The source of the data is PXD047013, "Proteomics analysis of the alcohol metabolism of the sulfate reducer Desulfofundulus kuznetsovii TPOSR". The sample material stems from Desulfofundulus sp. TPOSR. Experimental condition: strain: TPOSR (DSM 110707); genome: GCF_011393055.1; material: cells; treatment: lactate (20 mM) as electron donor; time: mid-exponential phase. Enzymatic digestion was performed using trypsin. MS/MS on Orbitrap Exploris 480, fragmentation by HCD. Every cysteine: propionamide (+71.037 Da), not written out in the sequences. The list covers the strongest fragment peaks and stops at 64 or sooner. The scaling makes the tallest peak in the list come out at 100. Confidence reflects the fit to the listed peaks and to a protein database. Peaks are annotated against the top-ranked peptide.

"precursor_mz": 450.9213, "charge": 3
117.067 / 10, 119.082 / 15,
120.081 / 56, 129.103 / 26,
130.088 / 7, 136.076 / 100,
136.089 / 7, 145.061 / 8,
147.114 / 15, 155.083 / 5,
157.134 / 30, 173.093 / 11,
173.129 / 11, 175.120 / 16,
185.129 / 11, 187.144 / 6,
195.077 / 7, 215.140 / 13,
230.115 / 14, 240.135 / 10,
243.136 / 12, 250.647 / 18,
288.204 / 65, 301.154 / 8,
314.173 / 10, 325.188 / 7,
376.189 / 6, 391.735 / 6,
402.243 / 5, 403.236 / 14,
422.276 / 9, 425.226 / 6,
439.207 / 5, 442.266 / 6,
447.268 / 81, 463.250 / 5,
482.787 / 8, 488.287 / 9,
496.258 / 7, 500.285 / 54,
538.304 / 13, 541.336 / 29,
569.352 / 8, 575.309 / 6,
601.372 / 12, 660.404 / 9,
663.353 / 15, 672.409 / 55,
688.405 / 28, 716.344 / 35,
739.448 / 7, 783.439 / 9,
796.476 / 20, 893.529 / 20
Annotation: y(1) +R (175.120); y(2) +I (288.204); y(3) +D (403.236); y(4) +P (500.285); y(4)^2 (250.647); y(5) +Y (663.353); b(4) (442.266); b(5) +V (541.336); b(6) +F (688.405); AL-28 internal (157.134); AL internal (185.129); LE-28 internal (215.140); LE internal (243.136); ALE internal (314.173); EVF internal (376.189); F immonium (120.081); Y immonium (136.076)
Sequence: KALEVFYPDIR, probability 99%
Calculated monoisotopic mass: 1349.7343 Da | Cleavages seen: 7 of 10 | From protein: Citramalate synthase (SAMN02745219_01096, A0A1M6E4K7) | Location: 446-456 | Measured neutral mass: 1349.742 Da | Order not fixed by the main ion series: K1-E4